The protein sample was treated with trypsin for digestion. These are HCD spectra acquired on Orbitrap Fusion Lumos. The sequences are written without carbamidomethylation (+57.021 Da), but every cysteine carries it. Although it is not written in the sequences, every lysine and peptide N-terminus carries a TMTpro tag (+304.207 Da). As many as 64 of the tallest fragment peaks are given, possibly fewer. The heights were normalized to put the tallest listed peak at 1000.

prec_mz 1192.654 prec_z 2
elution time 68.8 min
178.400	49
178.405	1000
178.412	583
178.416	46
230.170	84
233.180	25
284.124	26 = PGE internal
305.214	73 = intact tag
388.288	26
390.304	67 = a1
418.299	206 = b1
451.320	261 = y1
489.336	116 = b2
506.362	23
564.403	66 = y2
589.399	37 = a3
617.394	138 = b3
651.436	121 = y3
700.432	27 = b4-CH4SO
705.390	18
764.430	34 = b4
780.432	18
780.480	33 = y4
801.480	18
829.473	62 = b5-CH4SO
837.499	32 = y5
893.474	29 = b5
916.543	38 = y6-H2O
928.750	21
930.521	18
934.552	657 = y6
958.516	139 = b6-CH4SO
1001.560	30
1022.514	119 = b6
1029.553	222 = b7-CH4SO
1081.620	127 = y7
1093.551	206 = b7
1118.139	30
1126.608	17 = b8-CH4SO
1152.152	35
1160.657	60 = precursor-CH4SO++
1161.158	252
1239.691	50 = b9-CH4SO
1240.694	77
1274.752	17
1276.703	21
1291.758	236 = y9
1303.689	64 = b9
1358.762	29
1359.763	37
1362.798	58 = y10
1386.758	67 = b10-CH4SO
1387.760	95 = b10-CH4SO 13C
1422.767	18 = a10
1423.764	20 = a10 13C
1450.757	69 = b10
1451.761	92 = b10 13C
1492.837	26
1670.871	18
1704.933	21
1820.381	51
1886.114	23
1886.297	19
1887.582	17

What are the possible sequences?
LAQM(ox)EEAPLFPGESIK
Estimated probability: 0.99

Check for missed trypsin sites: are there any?
Missed sites: 0.

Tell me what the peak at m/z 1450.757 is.
At m/z 1450.757: b10, corresponding to the first 10 residues (LAQMEEAPLF), charge 1+.

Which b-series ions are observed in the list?
b1, b2, b3, b4, b5, b6, b7, b9 and b10.